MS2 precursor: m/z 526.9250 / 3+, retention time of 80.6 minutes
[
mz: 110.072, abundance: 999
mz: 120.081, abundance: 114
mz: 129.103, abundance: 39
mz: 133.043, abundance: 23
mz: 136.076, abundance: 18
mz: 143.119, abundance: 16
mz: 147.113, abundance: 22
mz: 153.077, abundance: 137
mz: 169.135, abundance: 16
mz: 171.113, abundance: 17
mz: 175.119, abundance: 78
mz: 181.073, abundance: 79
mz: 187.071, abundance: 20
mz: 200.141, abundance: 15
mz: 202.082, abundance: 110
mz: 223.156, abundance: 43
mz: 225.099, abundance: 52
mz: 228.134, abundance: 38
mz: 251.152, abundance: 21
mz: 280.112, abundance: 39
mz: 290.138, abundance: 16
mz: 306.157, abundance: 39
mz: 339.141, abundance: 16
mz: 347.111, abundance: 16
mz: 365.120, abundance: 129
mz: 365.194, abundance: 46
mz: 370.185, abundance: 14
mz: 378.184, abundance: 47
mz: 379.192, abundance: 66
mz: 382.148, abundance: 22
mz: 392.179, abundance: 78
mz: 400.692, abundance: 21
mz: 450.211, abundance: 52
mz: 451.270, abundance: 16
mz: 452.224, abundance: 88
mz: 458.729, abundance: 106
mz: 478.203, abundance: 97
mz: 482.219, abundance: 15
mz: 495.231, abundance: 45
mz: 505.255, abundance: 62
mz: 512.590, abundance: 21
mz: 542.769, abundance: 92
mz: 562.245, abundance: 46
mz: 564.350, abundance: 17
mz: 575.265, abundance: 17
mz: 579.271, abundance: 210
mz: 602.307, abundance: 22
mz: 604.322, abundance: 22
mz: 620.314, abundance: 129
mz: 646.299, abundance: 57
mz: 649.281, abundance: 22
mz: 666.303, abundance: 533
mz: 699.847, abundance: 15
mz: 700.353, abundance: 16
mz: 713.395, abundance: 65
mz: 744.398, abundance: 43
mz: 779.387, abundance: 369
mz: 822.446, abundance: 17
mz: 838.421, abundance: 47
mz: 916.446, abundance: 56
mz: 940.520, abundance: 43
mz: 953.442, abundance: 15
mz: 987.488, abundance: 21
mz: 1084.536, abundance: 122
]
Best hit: (carb)-HSNIPAHISPC(cam)FR
Probability correct: 80%
Measured neutral mass: 1577.753 Da
Explained peaks: y1 175.119, y3 482.219, y4 579.271, y4++ 290.138, y5 666.303, y6 779.387, y7 916.446, y7++ 458.729, y8 987.488, y9 1084.536, y9++ 542.769, y12++ 699.847, b1 181.073, b3 382.148, b4 495.231, b7++ 400.692, y4-NH3 562.245, y5-NH3 649.281, y7-NH3++ 450.211, b3-NH3 365.120, b4-NH3 478.203, b5-NH3 575.265, b6-NH3 646.299, b7-NH3++ 392.179, a1 153.077, int(NI-CO) 200.141, int(SN) 202.082, int(HI-CO) 223.156, int(NI) 228.134, int(HI) 251.152, int(PAH) 306.157, imm(H) 110.072, imm(F) 120.081, imm(C(cam)) 133.043, y12++ iso1 700.353

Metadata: Proteins were proteolysed with trypsin. The measurements were made on Q Exactive.